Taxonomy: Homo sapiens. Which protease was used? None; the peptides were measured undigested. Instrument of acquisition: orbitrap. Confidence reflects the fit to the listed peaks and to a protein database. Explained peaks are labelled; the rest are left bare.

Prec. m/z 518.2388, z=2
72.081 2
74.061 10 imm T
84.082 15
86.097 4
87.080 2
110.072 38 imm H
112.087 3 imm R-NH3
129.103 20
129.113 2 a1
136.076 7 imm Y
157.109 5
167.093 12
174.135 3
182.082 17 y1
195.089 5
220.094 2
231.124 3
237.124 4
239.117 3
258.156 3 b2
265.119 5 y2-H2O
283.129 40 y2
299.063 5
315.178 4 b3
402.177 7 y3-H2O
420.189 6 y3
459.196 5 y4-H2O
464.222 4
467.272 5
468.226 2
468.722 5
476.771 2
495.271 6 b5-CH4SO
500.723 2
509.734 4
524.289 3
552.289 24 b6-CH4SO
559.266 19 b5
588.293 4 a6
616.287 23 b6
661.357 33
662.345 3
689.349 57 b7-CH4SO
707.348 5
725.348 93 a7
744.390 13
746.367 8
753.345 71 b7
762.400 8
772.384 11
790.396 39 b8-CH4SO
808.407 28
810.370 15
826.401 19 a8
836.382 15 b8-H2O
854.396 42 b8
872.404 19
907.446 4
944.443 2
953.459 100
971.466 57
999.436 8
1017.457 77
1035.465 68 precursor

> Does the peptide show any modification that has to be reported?
Yes (oxidation on M5).

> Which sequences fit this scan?
RTGPM[Oxidation]GHTY
Assignment confidence: 99%

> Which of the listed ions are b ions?
b2, b3, b5, b6, b7 and b8.

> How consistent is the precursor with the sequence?
The calculated m/z equals 518.2375; accordingly, the error equals +2.6 ppm.